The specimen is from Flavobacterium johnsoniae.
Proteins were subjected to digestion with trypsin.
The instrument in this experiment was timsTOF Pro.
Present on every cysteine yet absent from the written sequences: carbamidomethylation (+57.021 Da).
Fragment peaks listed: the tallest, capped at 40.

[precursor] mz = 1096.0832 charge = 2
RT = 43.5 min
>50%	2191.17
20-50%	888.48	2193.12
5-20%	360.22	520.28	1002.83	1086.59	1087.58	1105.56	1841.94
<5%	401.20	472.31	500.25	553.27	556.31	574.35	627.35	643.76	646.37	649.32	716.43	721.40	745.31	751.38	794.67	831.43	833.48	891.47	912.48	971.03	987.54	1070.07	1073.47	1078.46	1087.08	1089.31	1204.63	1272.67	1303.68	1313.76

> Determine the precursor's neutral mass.
In daltons, 2190.152, from (m/z − 1.00728) × 2.

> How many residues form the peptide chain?
The peptide is 21 residues long.

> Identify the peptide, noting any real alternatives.
#1 SYVGLETQNIVVGDAATINVK (prob. 99%)

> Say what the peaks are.
- y3, 360.22
- int(GLET), 401.20
- b5, 520.28
- y5, 574.35
- b6, 649.32
- y7, 716.43
- y14++, 721.40
- y9, 888.48
- y19++, 971.03
- y10, 987.54
- y11, 1086.59
- p-H2O++, 1087.08
- p-NH3++, 1087.58
- b10, 1105.56
- b11, 1204.63
- b12, 1303.68
- y13, 1313.76
- p, 2191.17

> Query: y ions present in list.
y3, y5, y7, y9, y10, y11, y13, y14 and y19.

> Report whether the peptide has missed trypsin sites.
It has none.